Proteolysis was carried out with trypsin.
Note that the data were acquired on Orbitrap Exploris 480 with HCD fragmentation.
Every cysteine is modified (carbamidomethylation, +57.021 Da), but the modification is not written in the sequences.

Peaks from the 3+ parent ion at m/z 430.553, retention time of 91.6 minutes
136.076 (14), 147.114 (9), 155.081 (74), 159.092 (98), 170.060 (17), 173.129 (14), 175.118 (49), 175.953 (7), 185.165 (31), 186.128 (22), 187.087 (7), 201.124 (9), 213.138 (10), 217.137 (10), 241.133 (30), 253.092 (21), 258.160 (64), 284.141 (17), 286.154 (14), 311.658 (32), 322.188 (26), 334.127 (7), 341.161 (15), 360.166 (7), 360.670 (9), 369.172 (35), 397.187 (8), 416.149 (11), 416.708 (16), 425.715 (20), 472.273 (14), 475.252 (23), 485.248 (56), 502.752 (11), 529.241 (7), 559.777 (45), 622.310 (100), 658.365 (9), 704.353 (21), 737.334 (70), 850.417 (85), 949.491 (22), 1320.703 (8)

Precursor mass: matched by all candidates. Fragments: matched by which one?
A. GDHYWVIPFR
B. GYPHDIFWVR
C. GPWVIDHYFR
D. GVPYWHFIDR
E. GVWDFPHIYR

Candidate C, GPWVIDHYFR. The b and y ions that match come to 2 for A, 1 for B, 13 for C, 1 for D and 1 for E.

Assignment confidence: confident
Assigned peaks: 136.076: imm Y | 155.081: b2+ | 159.092: imm W | 175.118: y1+ | 253.092: int. DH | 258.160: int. WV-CO | 284.141: int. PW | 286.154: int. WV | 311.658: y4++ | 322.188: y2+ | 341.161: b3+ | 360.166: y5-H2O++ | 369.172: y5++ | 416.708: y6-H2O++ | 425.715: y6++ | 475.252: y7++ | 485.248: y3+ | 529.241: int. IDHY | 559.777: y8-NH3++ | 622.310: y4+ | 737.334: y5+ | 850.417: y6+ | 949.491: y7+